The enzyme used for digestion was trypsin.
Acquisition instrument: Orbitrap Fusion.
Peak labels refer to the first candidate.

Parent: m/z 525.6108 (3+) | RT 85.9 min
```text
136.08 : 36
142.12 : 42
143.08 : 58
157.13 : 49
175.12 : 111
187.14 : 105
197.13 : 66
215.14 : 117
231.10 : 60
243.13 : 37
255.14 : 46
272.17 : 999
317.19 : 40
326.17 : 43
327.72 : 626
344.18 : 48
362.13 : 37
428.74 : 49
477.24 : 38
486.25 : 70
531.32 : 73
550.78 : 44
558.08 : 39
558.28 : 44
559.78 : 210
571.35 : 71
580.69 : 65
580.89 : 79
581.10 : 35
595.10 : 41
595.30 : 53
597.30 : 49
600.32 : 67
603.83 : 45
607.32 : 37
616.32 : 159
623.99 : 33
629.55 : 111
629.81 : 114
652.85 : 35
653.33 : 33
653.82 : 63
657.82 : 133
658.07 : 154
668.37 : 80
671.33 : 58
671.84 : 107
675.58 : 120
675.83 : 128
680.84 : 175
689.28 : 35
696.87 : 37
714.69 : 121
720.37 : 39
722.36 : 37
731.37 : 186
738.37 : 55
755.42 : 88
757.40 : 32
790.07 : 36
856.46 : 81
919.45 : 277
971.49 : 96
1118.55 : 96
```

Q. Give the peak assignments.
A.
175.12,y1 +R
317.19,y3 +AA
531.32,y5 +TI
755.42,y7 +SH
856.46,y8 +T
428.74,y8^2
971.49,y9 +D
486.25,y9^2
1118.55,y10 +F
559.78,y10^2
616.32,y11^2 +L
680.84,y12^2 +E
731.37,y13^2 +T
215.14,b2 +IT
344.18,b3 +E
477.24,y9-H2O^2
550.78,y10-H2O^2
607.32,y11-H2O^2
671.84,y12-H2O^2
722.36,y13-H2O^2
197.13,b2-H2O
326.17,b3-H2O
187.14,a2

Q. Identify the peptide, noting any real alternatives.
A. ITELFDTSHTIAAR
Reliability: confident, 99%
Competing matches: none

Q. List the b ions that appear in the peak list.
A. b2 and b3.

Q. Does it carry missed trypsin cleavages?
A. Count: 0.

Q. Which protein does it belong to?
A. Bacterial transferase hexapeptide repeat protein (CLOSTASPAR_02667, C0D085, [Clostridium] asparagiforme), residues 8 to 21.

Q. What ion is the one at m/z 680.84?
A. The m/z 680.84 peak is y12^2, meaning the last 12 residues (ELFDTSHTIAAR), charge 2+.